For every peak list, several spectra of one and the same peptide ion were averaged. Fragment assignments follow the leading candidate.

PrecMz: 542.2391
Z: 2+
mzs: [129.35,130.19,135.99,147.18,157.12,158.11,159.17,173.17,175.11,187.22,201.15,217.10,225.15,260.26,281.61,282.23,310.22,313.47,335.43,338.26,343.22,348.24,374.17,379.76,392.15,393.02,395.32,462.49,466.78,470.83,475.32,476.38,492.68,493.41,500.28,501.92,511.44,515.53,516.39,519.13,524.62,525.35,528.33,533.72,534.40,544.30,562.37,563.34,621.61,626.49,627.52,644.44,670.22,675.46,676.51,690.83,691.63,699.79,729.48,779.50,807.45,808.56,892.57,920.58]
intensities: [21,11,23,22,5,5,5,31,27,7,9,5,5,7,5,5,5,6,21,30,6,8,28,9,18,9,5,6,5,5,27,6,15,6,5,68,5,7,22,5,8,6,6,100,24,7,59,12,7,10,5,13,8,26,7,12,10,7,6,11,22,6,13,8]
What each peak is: y1 +R at 175.11; y2 +Y at 338.26; y3 +H at 475.32; y4 +S at 562.37; y5 +L at 675.46; y1-H2O at 157.12; y4-H2O at 544.30; b3-NH3 at 392.15; precursor-H2O(2+) at 533.72; y3 isotope at 476.38; y4 isotope at 563.34; y5 isotope at 676.51
Sequence: C[Carbamidomethyl]TM[Oxidation]LSHYR (confidence 99%)
PTMs: carbamidomethylation on C1 and oxidation on M3
Calculated monoisotopic mass: 1082.4637 Da
Intensity explained: 35%
Bonds covered: 5 of 7
Order not fixed by the main ion series: C1-M3

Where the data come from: The sample analysed here came from Zea mays. Fragmented using HCD. Fragment m/z values are accurate only to about 0.5.